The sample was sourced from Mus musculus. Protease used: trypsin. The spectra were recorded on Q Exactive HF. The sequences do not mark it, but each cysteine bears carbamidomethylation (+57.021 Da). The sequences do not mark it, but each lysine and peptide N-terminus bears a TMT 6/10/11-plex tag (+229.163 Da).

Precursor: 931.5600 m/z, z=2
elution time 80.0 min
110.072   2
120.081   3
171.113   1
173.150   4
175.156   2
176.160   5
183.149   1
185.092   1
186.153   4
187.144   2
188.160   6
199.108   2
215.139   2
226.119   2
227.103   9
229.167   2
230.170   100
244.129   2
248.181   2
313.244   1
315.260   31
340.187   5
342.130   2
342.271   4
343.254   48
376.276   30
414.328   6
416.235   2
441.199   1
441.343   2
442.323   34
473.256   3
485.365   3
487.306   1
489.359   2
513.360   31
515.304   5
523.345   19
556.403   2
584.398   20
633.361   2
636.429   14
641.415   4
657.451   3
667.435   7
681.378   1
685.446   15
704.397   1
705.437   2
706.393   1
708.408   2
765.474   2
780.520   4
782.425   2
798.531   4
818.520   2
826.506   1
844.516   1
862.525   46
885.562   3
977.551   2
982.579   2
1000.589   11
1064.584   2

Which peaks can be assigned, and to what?
y1: 376.276
y2: 523.345
y3: 636.429
y4: 765.474
y5: 862.525
y6: 977.551
y7: 1064.584
b1: 343.254
b2: 442.323
b3: 513.360
b4: 584.398
b5: 685.446
b6: 798.531
b7: 885.562
b8: 1000.589
y5-H2O: 844.516
b5-H2O: 667.435
b6-H2O: 780.520
b8-H2O: 982.579
a1: 315.260
a2: 414.328
a3: 485.365
a4: 556.403
a5: 657.451
internal-VA: 171.113
internal-TL-CO: 187.144
internal-PE-CO: 199.108
internal-TL: 215.139
internal-AAT-H2O: 226.119
internal-PE: 227.103
internal-AAT: 244.129
internal-PEL: 340.187
internal-DPE: 342.130
Imm-F: 120.081
cleaved tag: 230.170

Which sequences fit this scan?
IVAATLSDPELFK
Chance of being right: 0.99

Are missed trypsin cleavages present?
No missed cleavages.

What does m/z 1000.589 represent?
The ion observed at m/z 1000.589 is b8. It represents the first 8 residues (IVAATLSD), charge 1+.

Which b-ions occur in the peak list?
b1, b2, b3, b4, b5, b6, b7 and b8.